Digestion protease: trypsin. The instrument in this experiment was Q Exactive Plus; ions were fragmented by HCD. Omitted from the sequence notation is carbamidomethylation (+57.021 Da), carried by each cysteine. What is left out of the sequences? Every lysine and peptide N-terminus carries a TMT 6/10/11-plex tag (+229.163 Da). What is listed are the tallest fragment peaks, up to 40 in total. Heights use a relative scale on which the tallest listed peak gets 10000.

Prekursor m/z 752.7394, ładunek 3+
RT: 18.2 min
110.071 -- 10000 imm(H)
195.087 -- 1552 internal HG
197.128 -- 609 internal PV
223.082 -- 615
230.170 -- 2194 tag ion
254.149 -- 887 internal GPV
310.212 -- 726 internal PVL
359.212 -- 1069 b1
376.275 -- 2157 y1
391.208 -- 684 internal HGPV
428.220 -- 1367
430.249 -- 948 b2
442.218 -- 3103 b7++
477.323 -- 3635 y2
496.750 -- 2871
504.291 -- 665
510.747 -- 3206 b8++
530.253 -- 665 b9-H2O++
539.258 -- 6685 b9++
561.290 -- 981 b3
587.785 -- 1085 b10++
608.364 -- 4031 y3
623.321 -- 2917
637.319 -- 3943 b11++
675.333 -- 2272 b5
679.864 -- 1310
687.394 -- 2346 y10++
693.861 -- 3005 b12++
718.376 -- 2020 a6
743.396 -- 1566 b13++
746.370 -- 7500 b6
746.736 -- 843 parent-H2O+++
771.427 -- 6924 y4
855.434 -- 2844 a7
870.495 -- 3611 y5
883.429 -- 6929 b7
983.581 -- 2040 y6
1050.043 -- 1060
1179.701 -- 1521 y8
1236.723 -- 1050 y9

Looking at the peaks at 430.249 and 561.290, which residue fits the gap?
Between the peaks lies a gap of 131.041, matching methionine (M), for which the residue mass is 131.040.

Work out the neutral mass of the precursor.
The neutral mass is 2255.196 Da, from (m/z − 1.00728) × 3.

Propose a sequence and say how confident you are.
EAMGGAHHGPVLVYMTK [secure, 99%]

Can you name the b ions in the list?
b1, b2, b3, b5, b6, b7, b8, b9, b10, b11, b12 and b13.

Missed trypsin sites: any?
Zero.

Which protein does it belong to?
lytic cellulose monooxygenase (C4-dehydrogenating) (CTHT_0022130, G0S408, Chaetomium thermophilum), residues 92 to 108.